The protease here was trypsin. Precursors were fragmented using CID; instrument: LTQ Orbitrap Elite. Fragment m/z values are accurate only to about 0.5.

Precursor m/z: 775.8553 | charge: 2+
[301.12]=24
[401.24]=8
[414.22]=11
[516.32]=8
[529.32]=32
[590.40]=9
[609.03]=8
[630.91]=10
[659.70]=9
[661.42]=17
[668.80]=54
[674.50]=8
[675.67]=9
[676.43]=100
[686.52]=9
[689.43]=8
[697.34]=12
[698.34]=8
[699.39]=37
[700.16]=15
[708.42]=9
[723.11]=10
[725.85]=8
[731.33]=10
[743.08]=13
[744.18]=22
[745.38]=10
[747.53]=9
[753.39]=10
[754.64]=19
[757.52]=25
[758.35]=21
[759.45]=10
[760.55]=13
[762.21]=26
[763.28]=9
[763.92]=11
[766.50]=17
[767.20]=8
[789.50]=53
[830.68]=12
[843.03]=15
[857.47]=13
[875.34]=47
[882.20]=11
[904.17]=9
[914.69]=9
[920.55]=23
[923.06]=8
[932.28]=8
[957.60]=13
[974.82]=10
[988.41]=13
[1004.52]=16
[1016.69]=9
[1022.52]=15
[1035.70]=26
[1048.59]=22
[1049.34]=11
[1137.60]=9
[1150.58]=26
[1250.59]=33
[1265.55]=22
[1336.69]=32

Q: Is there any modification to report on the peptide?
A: Nope.

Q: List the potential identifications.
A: DVADDDMIFDIGPK 99%

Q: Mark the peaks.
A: 301.12: y3, 414.22: y4, 529.32: y5, 676.43: y6, 789.50: y7, 920.55: y8, 1035.70: y9, 1150.58: y10, 1265.55: y11, 1336.69: y12, 668.80: y12^2, 401.24: b4, 516.32: b5, 762.21: b7, 875.34: b8, 1022.52: b9, 1137.60: b10, 1250.59: b11, 857.47: b8-18, 1004.52: b9-18, 767.20: precursor-18^2, 763.28: b7+i

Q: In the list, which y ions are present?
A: y3, y4, y5, y6, y7, y8, y9, y10, y11 and y12.

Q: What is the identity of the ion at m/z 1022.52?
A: The peak at m/z 1022.52 comes from b9, that is, the first 9 residues (DVADDDMIF), charge 1+.

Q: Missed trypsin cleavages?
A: Count: 0.

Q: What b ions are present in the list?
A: b4, b5, b7, b8, b9, b10 and b11.